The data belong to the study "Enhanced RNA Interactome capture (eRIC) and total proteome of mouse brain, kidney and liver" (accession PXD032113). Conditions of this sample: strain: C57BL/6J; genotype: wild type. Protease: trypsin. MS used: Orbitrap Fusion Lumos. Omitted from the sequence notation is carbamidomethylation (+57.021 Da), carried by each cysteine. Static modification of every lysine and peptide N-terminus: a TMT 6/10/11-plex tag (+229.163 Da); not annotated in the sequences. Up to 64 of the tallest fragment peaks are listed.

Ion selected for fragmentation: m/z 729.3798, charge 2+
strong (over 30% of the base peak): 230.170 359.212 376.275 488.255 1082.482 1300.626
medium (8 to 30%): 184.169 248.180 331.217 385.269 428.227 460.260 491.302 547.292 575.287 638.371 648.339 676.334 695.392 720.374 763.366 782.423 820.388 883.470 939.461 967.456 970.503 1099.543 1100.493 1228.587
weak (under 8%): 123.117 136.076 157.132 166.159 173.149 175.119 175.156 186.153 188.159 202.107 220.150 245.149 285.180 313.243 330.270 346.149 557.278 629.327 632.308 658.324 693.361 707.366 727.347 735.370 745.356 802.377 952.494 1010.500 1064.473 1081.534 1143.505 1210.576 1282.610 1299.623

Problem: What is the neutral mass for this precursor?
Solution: Neutral mass = 2 × (m/z − 1.00728) = 1456.745 Da.

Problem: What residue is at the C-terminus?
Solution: The residue is lysine (K).

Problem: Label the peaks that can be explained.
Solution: 230.17 (tag ion), 376.28 (y1), 1082.48 (b8), 488.26 (b2), 359.21 (b1), 970.50 (y7), 575.29 (b3), 720.37 (precursor-H2O++), 782.42 (y5), 331.22 (a1), 695.39 (y4), 763.37 (b5), 491.30 (y2), 460.26 (a2), 676.33 (b4), 1099.54 (y8), 820.39 (b6), 883.47 (y6), 967.46 (b7), 547.29 (a3), 648.34 (a4), 939.46 (a7), 638.37 (y3), 735.37 (a5), 658.32 (b4-H2O), 1081.53 (y8-H2O), 802.38 (b6-H2O), 745.36 (b5-H2O), 1064.47 (b8-H2O), 952.49 (y7-H2O), 557.28 (b3-H2O)

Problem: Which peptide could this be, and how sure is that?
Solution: EESTSGFDK
Conf.: 0.99

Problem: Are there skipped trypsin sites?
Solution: Zero.

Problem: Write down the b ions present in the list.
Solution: b1, b2, b3, b4, b5, b6, b7 and b8.

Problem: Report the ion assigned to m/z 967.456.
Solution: The ion at m/z 967.456 is b7, corresponding to the first 7 residues (EESTSGF), charge 1+.